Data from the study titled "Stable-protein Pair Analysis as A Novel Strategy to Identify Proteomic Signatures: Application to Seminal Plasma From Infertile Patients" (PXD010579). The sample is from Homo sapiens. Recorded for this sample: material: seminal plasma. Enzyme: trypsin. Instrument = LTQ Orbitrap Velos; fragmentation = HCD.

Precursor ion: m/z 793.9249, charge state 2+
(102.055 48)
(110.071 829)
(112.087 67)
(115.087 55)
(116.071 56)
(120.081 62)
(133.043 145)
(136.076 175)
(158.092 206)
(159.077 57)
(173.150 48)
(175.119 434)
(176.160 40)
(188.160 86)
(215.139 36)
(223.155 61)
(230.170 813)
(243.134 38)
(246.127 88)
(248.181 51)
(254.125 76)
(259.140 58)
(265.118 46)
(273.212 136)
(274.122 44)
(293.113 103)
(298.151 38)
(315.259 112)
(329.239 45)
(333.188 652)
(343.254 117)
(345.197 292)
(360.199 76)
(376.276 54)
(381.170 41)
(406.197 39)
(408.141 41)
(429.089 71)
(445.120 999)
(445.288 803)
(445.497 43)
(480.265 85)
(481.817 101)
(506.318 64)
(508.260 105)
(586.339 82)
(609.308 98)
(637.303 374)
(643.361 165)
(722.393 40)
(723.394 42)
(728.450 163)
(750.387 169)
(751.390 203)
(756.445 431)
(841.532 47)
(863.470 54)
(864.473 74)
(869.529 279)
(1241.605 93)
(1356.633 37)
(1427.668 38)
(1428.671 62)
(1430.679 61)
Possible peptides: no peptide assigned
Observed mass: 1585.835 Da